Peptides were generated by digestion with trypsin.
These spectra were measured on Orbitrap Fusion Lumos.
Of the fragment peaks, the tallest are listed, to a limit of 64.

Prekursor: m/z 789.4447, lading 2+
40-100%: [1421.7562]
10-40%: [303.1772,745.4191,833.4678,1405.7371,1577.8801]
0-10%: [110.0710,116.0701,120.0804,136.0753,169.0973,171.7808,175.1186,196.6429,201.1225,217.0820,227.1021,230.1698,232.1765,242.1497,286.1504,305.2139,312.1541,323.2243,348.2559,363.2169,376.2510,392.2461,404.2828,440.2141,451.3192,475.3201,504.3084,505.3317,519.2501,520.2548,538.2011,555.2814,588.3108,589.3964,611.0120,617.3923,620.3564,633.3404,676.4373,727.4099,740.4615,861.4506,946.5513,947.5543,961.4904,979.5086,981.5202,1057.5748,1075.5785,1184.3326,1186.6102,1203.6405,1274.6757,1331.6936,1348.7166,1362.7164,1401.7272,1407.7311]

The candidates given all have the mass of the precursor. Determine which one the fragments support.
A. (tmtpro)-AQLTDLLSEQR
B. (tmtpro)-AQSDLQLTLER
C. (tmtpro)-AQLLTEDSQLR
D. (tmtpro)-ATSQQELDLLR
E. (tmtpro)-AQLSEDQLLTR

(tmtpro)-AQLTDLLSEQR, listed as A. For the b and y ions, the match counts are 10 for A, 3 for B, 6 for C, 2 for D and 7 for E.

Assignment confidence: 0.99
Assigned peaks: 175.12 is y1 | 303.18 is y2 | 519.25 is y4 | 745.42 is y6 | 961.49 is y8 | 376.25 is b1 | 504.31 is b2 | 617.39 is b3 | 833.47 is b5 | 946.55 is b6 | 286.15 is y2-NH3 | 727.41 is y6-H2O | 348.26 is a1 | 589.40 is a3 | 1577.88 is p | 305.21 is intact tag | 947.55 is b6 13C